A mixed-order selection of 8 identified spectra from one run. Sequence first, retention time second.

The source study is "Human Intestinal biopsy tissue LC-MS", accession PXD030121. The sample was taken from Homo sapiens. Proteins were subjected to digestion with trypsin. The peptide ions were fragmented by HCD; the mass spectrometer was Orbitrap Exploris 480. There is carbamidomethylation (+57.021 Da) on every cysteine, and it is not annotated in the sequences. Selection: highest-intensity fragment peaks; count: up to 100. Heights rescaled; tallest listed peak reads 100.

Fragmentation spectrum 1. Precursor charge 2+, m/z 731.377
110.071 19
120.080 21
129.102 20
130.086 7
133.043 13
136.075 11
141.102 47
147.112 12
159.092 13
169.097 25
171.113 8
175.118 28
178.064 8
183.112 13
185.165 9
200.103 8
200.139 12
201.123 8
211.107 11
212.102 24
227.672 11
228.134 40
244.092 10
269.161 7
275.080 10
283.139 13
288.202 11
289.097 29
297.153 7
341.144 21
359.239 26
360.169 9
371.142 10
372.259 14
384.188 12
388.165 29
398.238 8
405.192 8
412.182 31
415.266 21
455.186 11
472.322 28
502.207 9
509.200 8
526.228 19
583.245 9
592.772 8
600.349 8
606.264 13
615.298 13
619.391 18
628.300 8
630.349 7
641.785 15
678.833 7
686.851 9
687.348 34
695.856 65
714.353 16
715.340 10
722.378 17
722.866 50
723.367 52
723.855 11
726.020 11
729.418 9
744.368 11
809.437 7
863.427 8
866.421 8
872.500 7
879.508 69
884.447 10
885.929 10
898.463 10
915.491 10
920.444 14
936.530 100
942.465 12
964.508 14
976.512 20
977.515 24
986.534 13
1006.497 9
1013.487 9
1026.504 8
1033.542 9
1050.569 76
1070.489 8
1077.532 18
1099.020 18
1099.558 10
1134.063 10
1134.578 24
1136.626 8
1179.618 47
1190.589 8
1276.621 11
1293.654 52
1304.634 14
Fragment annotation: y1 (175.118), y2 (288.202), y3 (359.239), y4 (472.322), y5 (619.391), y7 (879.508), y8 (936.530), y9 (1050.569), y10 (1179.618), y11 (1293.654), y12^2 (695.856), b2 (169.097), b3 (283.139), b4 (412.182), b5 (526.228), b6 (583.245), y9-NH3 (1033.542), y11-NH3 (1276.621), y12-H2O^2 (686.851), y12-NH3^2 (687.348), b5-NH3 (509.200), a2 (141.102), a4 (384.188), parent-NH3^2 (722.866), int PN (212.102), int NE (244.092), int PNE (341.144), int PNEN (455.186), F immonium (120.080), Y immonium (136.075), parent-NH3^2 M+1 (723.367)
Best candidate: APNENGPYFLALR (99%)
RT (min): 61.5

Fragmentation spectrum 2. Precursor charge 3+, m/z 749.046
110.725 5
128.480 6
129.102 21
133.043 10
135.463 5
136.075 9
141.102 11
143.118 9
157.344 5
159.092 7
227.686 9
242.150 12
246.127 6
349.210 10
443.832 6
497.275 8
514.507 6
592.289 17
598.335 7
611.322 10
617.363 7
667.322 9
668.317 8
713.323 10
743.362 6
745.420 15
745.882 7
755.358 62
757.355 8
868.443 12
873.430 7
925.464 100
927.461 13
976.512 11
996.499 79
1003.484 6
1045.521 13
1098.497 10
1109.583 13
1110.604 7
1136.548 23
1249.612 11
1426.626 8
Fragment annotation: y3 (349.210), y5 (592.289), y6 (755.358), y7 (868.443), y8 (925.464), y9 (996.499), y10 (1109.583), b5 (617.363), b6 (745.420), b9 (976.512), b10 (1136.548), b11 (1249.612), b14^2 (745.882), y1-H2O (129.102), y13-NH3 (1426.626), parent-NH3^3 (743.362), int LQ (242.150), C(cam) immonium (133.043), Y immonium (136.075)
Best candidate: IKDFLQGSSCIAGIYNETTK (99%)
RT (min): 58.8

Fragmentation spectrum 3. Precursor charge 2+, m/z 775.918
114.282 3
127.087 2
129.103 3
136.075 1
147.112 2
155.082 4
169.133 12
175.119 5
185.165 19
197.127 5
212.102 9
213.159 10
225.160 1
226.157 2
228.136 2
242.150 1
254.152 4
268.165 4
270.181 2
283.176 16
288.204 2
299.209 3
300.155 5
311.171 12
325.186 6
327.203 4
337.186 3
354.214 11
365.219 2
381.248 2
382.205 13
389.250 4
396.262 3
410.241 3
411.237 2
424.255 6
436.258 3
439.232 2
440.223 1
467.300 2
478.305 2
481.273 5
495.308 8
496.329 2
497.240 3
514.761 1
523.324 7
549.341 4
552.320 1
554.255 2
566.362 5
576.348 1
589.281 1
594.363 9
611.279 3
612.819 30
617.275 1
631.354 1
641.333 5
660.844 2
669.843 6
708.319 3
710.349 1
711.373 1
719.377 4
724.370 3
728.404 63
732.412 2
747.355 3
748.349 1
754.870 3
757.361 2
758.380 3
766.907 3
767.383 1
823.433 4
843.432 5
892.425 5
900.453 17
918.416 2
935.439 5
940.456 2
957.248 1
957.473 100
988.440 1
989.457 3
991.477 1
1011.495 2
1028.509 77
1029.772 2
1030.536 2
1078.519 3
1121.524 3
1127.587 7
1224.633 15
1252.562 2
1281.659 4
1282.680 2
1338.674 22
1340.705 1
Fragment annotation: y1 (175.119), y2 (288.204), y3 (389.250), y5 (631.354), y6 (728.404), y7 (843.432), y8 (900.453), y9 (957.473), y10 (1028.509), y10^2 (514.761), y11 (1127.587), y12 (1224.633), y12^2 (612.819), y13 (1281.659), y13^2 (641.333), y14 (1338.674), y14^2 (669.843), y15^2 (719.377), b2 (213.159), b3 (270.181), b4 (327.203), b5 (424.255), b6 (523.324), b7 (594.363), b10 (823.433), y6-NH3 (711.373), y9-NH3 (940.456), y10-NH3 (1011.495), y14-H2O^2 (660.844), b7-H2O (576.348), a2 (185.165), a4 (299.209), a5 (396.262), a7 (566.362), parent-H2O^2 (766.907), int GP-CO (127.087), int GP (155.082), int PV-CO (169.133), int PV (197.127), int PN (212.102), int VAG (228.136), int GPV (254.152), int PVA (268.165), int VGGP (311.171), int GPVA (325.186)
Best candidate: LVGGPVAGGDPNQTIR (99%)
RT (min): 30.5

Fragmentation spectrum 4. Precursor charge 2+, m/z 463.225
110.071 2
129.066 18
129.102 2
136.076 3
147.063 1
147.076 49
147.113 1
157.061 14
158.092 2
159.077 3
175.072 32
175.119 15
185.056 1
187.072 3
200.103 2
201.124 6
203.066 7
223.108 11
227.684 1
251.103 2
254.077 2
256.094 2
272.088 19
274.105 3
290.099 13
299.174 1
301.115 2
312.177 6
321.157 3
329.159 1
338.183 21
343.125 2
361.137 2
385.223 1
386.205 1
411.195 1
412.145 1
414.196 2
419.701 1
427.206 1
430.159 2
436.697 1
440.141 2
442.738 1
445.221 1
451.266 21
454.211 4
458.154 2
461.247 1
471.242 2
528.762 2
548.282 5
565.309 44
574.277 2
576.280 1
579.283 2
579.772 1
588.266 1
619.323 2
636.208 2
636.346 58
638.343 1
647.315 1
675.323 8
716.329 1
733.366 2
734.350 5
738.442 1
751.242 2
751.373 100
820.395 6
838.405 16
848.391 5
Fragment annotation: y1 (175.119), y2 (338.183), y3 (451.266), y4 (565.309), y5 (636.346), y6 (751.373), y7 (838.405), b2 (175.072), b3 (290.099), b4 (361.137), b6 (588.266), y1-NH3 (158.092), y2-NH3 (321.157), y4-NH3 (548.282), y5-NH3 (619.323), y6-H2O (733.366), y6-NH3 (734.350), y7-H2O (820.395), y7-NH3^2 (411.195), b2-H2O (157.061), b3-H2O (272.088), b4-H2O (343.125), b5-NH3 (458.154), a2 (147.076), int DA-CO (159.077), int SD-H2O (185.056), int DA (187.072), int SD (203.066), int SDA-H2O (256.094), int SDA (274.105), int DAN (301.115), int DANL (414.196), Y immonium (136.076)
Best candidate: SSDANLYR (99%)
RT (min): 9.6

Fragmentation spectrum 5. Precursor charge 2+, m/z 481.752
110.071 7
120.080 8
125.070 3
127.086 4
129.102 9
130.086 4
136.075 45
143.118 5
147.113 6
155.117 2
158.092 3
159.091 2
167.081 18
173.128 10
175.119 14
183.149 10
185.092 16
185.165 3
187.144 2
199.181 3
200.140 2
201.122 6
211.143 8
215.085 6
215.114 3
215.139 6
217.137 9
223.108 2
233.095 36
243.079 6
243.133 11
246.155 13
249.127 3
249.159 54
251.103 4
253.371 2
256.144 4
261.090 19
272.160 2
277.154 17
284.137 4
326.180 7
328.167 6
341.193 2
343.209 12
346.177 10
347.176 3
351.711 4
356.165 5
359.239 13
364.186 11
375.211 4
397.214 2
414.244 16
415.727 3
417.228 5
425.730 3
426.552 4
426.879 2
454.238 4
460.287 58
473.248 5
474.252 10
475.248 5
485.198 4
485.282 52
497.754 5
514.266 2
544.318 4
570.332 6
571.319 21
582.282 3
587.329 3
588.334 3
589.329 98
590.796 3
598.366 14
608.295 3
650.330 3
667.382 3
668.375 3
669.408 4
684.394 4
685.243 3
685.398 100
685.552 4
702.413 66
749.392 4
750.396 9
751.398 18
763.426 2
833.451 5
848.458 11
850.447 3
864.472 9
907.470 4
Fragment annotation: y1 (175.119), y2 (246.155), y3 (359.239), y4 (460.287), y5 (589.329), y6 (702.413), y6^2 (351.711), y7 (833.451), y7^2 (417.228), b2 (261.090), y1-NH3 (158.092), y5-H2O (571.319), b2-H2O (243.079), b3-H2O (356.165), a2 (233.095), a3 (346.177), int TL-CO (187.144), int TL (215.139), int IE (243.133)
Best candidate: EMIETLAR (99%)
Looks chimeric with: LYSIAAPAR [z=2] - b2 (277.154), y3 (343.209), b3 (364.186), y4 (414.244), y5 (485.282), y6 (598.366), y7 (685.398), y8 (848.458)
RT (min): 29.5

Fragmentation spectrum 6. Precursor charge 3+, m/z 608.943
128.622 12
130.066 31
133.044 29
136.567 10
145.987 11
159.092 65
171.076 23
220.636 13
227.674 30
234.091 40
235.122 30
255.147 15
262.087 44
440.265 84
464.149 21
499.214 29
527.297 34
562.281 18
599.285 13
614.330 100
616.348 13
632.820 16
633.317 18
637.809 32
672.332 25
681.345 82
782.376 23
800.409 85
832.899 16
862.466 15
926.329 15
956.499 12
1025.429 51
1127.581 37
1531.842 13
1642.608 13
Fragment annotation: y4 (440.265), y4^2 (220.636), y5 (527.297), y6 (614.330), y7 (800.409), y9 (956.499), y12^2 (632.820), y13^2 (681.345), y15^2 (782.376), y16^2 (832.899), b2 (262.087), b4 (464.149), b10 (1025.429), y2-NH3 (255.147), y13-H2O^2 (672.332), a1 (133.044), a2 (234.091), int PH (235.122), int PHGNGV (562.281), W immonium (159.092), y12^2 M+1 (633.317)
Best candidate: CTSDPHGNGVWSSPAPR (99%)
RT (min): 19.2

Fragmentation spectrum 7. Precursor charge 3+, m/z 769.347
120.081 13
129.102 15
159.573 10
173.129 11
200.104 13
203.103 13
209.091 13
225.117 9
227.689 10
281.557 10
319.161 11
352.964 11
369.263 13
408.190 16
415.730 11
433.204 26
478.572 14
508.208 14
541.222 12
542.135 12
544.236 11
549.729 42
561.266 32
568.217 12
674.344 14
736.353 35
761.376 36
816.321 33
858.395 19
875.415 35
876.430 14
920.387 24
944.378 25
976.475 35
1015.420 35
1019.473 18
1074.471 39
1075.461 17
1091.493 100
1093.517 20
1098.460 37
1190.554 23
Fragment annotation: y3 (319.161), y4 (433.204), y5 (561.266), y6 (674.344), y7 (761.376), y8 (875.415), y9 (976.475), y10 (1091.493), y11 (1190.554), b7 (816.321), b8 (944.378), b9 (1015.420), y1-H2O (129.102), y5-NH3 (544.236), y8-NH3 (858.395), y10-NH3 (1074.471), b2-H2O (209.091), b4-H2O (408.190), b5-H2O (568.217), b10-H2O (1098.460), int AQ (200.104)
Best candidate: EPAQCTEQATVDTNSLQNGDK (99%)
RT (min): 20.9

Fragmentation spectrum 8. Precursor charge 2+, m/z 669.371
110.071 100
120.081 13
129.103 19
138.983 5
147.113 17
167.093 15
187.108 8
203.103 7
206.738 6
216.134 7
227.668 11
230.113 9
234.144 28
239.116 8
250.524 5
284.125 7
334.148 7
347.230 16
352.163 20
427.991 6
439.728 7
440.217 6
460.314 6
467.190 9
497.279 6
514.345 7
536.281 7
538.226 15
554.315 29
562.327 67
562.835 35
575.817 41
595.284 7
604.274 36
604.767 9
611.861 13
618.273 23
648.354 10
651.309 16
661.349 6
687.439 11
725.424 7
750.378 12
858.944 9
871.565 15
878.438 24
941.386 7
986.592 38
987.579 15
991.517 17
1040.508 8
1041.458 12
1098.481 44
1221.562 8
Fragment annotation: y1 (147.113), y2 (234.144), y3 (347.230), y4 (460.314), y6 (687.439), y8 (871.565), y9 (986.592), y10^2 (562.327), y11^2 (611.861), b3 (352.163), b4 (467.190), b5 (538.226), b6 (651.309), b7 (750.378), b8 (878.438), b8^2 (439.728), b9 (991.517), y1-H2O (129.103), y2-H2O (216.134), b3-H2O (334.148), a2 (187.108), H immonium (110.071)
Best candidate: DVHDALVQIISK (99%)
RT (min): 61.0